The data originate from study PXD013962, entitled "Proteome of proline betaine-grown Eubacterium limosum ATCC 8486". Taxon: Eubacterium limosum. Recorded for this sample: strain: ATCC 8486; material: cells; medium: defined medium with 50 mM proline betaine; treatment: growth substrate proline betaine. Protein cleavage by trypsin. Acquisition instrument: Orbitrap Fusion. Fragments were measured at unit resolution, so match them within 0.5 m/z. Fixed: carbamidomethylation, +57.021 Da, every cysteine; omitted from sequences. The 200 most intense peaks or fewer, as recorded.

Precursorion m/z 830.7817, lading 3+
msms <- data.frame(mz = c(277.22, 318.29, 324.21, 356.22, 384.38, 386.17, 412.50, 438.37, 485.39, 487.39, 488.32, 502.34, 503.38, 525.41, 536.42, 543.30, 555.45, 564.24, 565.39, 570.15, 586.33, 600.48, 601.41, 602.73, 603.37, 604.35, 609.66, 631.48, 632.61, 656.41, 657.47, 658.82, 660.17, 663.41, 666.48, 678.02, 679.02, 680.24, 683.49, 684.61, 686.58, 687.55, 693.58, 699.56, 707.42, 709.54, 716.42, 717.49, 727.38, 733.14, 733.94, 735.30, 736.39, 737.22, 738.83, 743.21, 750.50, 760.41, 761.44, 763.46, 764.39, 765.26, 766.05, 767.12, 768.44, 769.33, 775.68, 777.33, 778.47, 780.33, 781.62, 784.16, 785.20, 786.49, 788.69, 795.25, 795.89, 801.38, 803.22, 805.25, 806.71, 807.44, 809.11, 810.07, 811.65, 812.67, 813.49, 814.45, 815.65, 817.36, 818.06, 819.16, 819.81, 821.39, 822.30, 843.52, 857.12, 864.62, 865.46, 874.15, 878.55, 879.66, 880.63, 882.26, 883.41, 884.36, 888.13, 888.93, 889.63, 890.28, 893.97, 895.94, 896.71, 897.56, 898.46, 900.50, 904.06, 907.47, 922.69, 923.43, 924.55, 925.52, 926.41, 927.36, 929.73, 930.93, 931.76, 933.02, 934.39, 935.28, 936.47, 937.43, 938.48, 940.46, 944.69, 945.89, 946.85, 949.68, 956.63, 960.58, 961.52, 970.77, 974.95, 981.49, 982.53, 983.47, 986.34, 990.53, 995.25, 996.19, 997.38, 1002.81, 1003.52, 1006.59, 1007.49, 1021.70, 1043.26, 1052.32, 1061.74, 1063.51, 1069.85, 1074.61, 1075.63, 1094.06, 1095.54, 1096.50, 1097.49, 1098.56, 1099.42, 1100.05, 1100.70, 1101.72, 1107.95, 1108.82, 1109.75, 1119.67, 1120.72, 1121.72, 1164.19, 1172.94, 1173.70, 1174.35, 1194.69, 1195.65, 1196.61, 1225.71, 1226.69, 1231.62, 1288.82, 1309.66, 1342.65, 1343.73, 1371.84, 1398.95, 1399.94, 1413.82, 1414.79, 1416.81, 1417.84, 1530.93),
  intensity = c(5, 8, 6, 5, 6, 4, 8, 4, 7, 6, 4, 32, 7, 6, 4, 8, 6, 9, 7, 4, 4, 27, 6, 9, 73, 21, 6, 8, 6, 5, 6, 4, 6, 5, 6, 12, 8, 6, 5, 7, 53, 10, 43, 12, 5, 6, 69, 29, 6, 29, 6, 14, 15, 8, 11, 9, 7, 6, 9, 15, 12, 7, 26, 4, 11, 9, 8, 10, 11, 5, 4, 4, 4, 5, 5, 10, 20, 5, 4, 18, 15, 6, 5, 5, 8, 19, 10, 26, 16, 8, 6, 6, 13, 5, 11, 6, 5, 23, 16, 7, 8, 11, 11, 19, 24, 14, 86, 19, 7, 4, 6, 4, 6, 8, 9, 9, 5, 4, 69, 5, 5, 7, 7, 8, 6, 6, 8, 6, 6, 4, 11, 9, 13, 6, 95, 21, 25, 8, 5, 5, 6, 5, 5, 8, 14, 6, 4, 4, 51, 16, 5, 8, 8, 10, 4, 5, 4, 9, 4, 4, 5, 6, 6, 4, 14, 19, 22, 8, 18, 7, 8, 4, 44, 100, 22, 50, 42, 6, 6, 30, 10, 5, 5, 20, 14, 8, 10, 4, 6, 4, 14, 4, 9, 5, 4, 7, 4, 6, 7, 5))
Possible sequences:
  YLPLIYDQLPAENMLITNLQK	99%
Molecular formula: C115H184N26O33S
Theoretical neutral mass: 2489.3240 Da
Mass error: -0.3 ppm
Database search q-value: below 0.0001
Species: Eubacterium limosum
Measured neutral mass: 2489.323 Da
Order taken from the database: Y1-L2, P3-L4, P10-E12, M14-L15
Fragment ions: 502.34 (y4) | 603.37 (y5) | 716.42 (y6) | 960.58 (y8) | 1074.61 (y9) | 1371.84 (y12) | 686.58 (y12(2+)) | 743.21 (y13(2+)) | 864.62 (y15(2+)) | 1107.95 (y19(2+)) | 277.22 (b2) | 487.39 (b4) | 600.48 (b5) | 763.46 (b6) | 878.55 (b7) | 1006.59 (b8) | 1119.67 (b9) | 1416.81 (b12) | 766.05 (b13(2+)) | 888.13 (b15(2+)) | 944.69 (b16(2+)) | 995.25 (b17(2+)) | 1052.32 (b18(2+)) | 1108.82 (b19(2+)) | 1172.94 (b20(2+)) | 356.22 (b3-H2O) | 503.38 (y4+i) | 601.41 (b5+i) | 604.35 (y5+i) | 717.49 (y6+i) | 1007.49 (b8+i) | 1120.72 (b9+i)